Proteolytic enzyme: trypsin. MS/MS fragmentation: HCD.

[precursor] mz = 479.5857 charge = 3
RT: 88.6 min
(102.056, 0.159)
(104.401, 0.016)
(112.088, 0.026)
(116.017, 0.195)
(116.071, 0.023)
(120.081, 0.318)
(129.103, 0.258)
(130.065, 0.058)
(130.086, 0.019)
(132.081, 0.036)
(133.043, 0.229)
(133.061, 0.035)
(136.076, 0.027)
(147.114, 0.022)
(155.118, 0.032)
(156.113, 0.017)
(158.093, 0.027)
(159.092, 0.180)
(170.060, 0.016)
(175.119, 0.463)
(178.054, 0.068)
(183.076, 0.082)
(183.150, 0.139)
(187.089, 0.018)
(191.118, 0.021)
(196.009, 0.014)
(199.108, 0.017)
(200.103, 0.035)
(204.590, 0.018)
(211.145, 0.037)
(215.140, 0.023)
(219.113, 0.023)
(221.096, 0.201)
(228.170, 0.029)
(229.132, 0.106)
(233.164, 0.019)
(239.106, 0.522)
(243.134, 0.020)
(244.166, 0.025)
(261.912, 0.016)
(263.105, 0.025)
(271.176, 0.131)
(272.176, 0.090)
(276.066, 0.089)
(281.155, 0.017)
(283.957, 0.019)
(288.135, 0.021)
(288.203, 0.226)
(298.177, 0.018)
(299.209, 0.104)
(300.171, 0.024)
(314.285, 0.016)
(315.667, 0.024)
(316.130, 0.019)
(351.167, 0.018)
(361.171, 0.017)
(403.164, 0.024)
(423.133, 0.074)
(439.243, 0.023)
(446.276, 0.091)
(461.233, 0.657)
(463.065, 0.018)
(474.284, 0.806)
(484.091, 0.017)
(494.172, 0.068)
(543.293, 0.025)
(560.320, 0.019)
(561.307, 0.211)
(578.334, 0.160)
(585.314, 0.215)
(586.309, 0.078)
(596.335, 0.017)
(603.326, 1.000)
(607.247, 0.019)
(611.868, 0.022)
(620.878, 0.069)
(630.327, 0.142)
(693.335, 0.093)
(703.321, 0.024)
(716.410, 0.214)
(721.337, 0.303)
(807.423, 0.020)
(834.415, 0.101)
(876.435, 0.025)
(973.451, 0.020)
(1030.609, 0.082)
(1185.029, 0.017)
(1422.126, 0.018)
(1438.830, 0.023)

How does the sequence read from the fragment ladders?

Precursor (3+) at m/z 479.5857: neutral mass 1435.735 Da.

y series | from C-terminus | start H2O + H+ (19.018):
y1 175.119: +156.101 = R
y2 288.203: +113.084 = L/I
y3 474.284: +186.081 = W
y4 603.326: +129.042 = E
y5 716.410: +113.084 = L/I
y6 876.435: +160.025 = C(+57.02)
What remains between the final y ion and the whole peptide (MH+)? 560.31 = unidentified residues

b-ion ladder, read starting at the N-terminus, from a single proton (1.007):
b2 228.170: +227.163 = a gap that could be K + V
b3 299.209: +71.039 = A
b4 446.276: +147.067 = F
b5 561.307: +115.031 = D
b6 721.337: +160.030 = C(+57.02)
b7 834.415: +113.078 = L/I

Reading, N- to C-terminus: [gap 227.163]AFDC[Carbamidomethyl]LEWLR (unresolved stretches are given as masses). L stands for leucine or isoleucine, which have the same mass.

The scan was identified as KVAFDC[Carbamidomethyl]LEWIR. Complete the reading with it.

227.163 Da is KV, whose residues add up to 227.163.
Total: 1435.728 Da calculated, 1435.735 Da from the precursor.

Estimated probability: 0.99
Peak identities:
ion	m/z
y1	175.119
y2	288.203
y3	474.284
y4	603.326
y5	716.410
y6	876.435
b2	228.170
b3	299.209
b4	446.276
b5	561.307
b5++	281.155
b6	721.337
b6++	361.171
b7	834.415
y1-NH3	158.093
y2-NH3	271.176
y3-NH3++	229.132
y4-H2O	585.314
y7-H2O	973.451
b2-NH3	211.145
b5-H2O	543.293
b6-H2O	703.321
a6	693.335
AF-CO internal	191.118
LE-CO internal	215.140
AF internal	219.113
LE internal	243.134
FD internal	263.105
WI-CO internal	272.176
DC[Carbamidomethyl] internal	276.066
EW-CO internal	288.135
WI internal	300.171
EW internal	316.130
C[Carbamidomethyl]LE internal	403.164
FDC[Carbamidomethyl] internal	423.133
AFDC[Carbamidomethyl] internal	494.172
imm E	102.056
imm R-NH3	112.088
imm F	120.081
imm C(cam)	133.043
imm W	159.092